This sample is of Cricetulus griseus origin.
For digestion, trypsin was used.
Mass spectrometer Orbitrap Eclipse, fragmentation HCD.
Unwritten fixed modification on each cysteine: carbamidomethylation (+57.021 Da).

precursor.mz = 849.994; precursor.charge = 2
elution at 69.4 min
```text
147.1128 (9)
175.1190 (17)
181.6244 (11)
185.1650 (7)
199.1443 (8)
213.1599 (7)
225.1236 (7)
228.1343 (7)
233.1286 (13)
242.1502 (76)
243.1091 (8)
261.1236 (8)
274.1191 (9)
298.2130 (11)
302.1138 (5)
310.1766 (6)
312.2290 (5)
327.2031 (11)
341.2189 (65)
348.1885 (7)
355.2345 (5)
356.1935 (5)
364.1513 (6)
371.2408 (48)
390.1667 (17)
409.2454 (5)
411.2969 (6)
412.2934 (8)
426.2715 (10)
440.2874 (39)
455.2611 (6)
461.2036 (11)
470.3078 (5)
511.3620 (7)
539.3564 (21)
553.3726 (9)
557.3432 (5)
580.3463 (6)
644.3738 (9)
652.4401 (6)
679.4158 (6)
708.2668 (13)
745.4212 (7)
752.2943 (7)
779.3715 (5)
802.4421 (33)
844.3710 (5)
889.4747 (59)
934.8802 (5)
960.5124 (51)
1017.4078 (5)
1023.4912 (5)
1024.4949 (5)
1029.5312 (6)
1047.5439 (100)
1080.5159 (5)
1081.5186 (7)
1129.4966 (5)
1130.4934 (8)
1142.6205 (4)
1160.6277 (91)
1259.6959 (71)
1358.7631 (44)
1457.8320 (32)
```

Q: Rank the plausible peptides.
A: IQVVVLSASGTSSVPVR
Confidence in the match: firm, 99%

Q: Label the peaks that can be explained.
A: y1 at 175.1190; internal-VL-CO at 185.1650; internal-VV at 199.1443; internal-VL at 213.1599; b2-NH3 at 225.1236; internal-QV at 228.1343; b2 at 242.1502; internal-VVV at 298.2130; internal-VVL at 312.2290; internal-QVV at 327.2031; b3 at 341.2189; y3 at 371.2408; internal-VVVL at 411.2969; a4 at 412.2934; internal-QVVV at 426.2715; b4 at 440.2874; y4 at 470.3078; a5 at 511.3620; b5 at 539.3564; y5 at 557.3432; y6 at 644.3738; b6 at 652.4401; y7 at 745.4212; y8 at 802.4421; y9 at 889.4747; y10 at 960.5124; y11-H2O at 1029.5312; y11 at 1047.5439; y12 at 1160.6277; y13 at 1259.6959; y14 at 1358.7631; y15 at 1457.8320

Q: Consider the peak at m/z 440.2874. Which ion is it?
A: What appears at m/z 440.2874 is b4, namely the first 4 residues (IQVV), charge 1+.

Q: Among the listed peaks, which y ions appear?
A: y1, y3, y4, y5, y6, y7, y8, y9, y10, y11, y12, y13, y14 and y15.

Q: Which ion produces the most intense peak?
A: That peak, m/z 1047.5439, is y11: the last 11 residues (SASGTSSVPVR), charge 1+.

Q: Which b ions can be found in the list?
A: b2, b3, b4, b5 and b6.